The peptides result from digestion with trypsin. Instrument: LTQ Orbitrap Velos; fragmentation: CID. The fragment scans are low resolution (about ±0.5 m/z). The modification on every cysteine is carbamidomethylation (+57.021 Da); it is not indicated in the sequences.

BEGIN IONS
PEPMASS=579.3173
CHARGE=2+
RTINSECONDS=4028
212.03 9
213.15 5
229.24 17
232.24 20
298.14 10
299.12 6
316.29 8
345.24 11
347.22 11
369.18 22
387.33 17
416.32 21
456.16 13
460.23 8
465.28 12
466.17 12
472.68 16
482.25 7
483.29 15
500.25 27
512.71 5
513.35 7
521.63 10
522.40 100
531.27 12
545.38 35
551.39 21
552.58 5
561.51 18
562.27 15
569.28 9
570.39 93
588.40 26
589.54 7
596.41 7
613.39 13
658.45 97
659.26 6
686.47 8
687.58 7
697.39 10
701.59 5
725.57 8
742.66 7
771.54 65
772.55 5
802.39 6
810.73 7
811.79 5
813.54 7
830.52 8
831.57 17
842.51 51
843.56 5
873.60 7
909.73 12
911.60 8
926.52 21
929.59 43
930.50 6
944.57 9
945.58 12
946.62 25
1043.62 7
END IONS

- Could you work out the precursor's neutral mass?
  1156.620 Da, obtained as 2 × (m/z − 1.00728).

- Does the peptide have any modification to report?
  No modifications to list.

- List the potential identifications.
  NNSAIIEALGR
How sure: 99%

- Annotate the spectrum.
  y2 = 232.24; y3 = 345.24; y4 = 416.32; y5 = 545.38; y6 = 658.45; y7 = 771.54; y8 = 842.51; y9 = 929.59; y9++ = 465.28; y10 = 1043.62; y10++ = 522.40; b2 = 229.24; b3 = 316.29; b4 = 387.33; b5 = 500.25; b6 = 613.39; b8 = 813.54; b9 = 926.52; y9-H2O = 911.60; y10-H2O++ = 513.35; b2-NH3 = 212.03; b3-H2O = 298.14; b4-H2O = 369.18; b5-H2O = 482.25; b5-NH3 = 483.29; b6-NH3 = 596.41; prec-H2O++ = 570.39; y6 isotope = 659.26; y7 isotope = 772.55; y8 isotope = 843.56; y9 isotope = 930.50